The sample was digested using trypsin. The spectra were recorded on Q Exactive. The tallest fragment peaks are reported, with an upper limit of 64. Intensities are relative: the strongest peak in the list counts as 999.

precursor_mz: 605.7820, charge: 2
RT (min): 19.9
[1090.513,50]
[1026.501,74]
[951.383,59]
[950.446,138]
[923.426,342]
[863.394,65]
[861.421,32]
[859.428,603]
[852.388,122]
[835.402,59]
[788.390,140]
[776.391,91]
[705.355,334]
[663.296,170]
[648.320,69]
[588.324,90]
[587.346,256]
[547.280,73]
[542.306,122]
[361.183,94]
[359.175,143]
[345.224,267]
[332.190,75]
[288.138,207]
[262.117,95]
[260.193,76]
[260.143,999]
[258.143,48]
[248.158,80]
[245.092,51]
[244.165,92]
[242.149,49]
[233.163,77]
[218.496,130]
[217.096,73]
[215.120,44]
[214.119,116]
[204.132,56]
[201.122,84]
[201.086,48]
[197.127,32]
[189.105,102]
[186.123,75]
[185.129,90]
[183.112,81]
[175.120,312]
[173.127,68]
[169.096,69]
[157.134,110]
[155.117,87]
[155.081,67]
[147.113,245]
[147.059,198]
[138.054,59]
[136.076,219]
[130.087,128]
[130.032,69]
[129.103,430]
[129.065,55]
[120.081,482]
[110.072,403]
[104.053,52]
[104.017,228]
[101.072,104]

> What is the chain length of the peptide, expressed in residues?
The peptide has 11 residues.

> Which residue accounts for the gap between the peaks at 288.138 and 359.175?
A residue mass of 71.037, that of alanine (A), matches the observed gap of 71.037.

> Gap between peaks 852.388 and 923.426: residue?
Here the gap is 71.038, a match for alanine (A) with its residue mass of 71.037.

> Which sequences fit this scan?
C[Propionamide]IAM[Oxidation]GTSDGLR 0.99

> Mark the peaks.
104.053 imm. M, 147.059 a1+, 175.120 y1+, 260.143 a2+, 288.138 b2+, 345.224 y3+, 359.175 b3+, 547.280 y5+, 705.355 y7+, 788.390 y8-CH4SO+, 852.388 y8+, 859.428 y9-CH4SO+, 923.426 y9+

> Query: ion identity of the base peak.
The peak at m/z 260.143 is a2+: the first 2 residues (CI), charge 1+, minus CO.

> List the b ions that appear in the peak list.
b2 and b3.

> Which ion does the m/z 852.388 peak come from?
The ion y8+ accounts for m/z 852.388: the last 8 residues (MGTSDGLR), charge 1+.